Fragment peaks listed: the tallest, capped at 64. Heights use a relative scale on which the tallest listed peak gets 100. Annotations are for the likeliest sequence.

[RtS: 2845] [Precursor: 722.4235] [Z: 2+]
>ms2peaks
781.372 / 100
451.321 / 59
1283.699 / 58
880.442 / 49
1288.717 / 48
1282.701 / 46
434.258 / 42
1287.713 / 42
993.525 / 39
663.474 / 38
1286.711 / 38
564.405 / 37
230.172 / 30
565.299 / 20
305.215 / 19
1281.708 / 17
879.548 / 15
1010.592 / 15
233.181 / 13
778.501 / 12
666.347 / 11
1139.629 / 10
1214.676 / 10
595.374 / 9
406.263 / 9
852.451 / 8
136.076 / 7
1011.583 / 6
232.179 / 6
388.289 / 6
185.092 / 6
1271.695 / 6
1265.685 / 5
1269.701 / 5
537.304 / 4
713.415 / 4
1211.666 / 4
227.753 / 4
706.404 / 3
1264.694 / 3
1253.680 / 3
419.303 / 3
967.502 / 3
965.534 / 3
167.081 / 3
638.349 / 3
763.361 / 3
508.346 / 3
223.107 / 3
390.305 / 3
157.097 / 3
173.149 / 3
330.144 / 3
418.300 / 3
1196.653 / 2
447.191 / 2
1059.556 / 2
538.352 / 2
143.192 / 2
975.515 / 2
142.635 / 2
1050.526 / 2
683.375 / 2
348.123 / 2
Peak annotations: 451.321 [y1] | 564.405 [y2] | 663.474 [y3] | 778.501 [y4] | 879.548 [y5] | 1010.592 [y6] | 434.258 [b1] | 565.299 [b2] | 666.347 [b3] | 781.372 [b4] | 880.442 [b5] | 993.525 [b6] | 763.361 [b4-H2O] | 975.515 [b6-H2O] | 406.263 [a1] | 537.304 [a2] | 638.349 [a3] | 852.451 [a5] | 965.534 [a6] | 713.415 [prec-H2O 2+] | 348.123 [internal MTD] | 447.191 [internal MTDV] | 305.215 [intact tag]
Suggested sequence: [+304.2071]-EMTDVLK[+304.2071]
Estimated probability: 99%
Chemical formula: C51[13C]14H112N10[15N]4O19S
Calculated monoisotopic mass: 1442.8300 Da
Intensity explained: 54%
Protein match: Transcription elongation factor SPT5 (SUPT5H, O00267)
Position in protein: 259-265
Neutral mass: 1442.832 Da
Order not fixed by the main ion series: none

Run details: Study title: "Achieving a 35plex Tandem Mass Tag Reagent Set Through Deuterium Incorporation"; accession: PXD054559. Source species: Homo sapiens. Sample conditions: material: cells. Peptides were produced with trypsin as the protease. How were the ions fragmented? By HCD.